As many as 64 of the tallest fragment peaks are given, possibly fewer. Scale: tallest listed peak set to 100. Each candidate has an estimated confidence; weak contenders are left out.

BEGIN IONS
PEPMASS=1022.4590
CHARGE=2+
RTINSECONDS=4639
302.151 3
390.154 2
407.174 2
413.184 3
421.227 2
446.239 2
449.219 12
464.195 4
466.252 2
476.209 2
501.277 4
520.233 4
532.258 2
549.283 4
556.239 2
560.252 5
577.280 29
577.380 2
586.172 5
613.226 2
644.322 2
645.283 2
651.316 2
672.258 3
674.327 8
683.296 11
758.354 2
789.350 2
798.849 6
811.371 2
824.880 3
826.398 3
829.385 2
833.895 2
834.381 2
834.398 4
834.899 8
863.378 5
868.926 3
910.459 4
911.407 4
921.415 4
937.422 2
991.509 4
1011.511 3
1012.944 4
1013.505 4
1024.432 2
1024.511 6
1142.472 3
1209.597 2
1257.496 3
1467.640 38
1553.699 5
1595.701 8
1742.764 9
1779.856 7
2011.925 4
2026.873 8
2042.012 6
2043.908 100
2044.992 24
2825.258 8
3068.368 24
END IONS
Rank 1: GLMFQPLDC[Carbamidomethyl]ADIYNDGSK (very high, 99%)
Elemental formula: C88H134N22O30S2
Monoisotopic mass: 2042.9078 Da
Precursor mass error: -2.1 ppm
Share of listed intensity explained: 57%
Bonds covered: 9 of 17
Residues the ladder does not order: G1-M3, C9-A10, D11-I12, N14-K18
Ion assignments:
302.15,b3
407.17,internal MFQ
421.23,a4
449.22,b4
520.23,y5
549.28,a5
560.25,b5-NH3
577.28,b5
672.26,internal PLDC[Carbamidomethyl]AD
674.33,b6
683.30,y6
789.35,y14-H2O^2
863.38,y15-NH3^2
911.41,y8
1142.47,y10
1257.50,y11
1467.64,y13
1595.70,y14
1742.76,y15
2043.91,parent

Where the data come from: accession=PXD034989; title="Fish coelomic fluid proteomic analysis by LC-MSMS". Protease for the digest: trypsin. Measured on timsTOF Pro.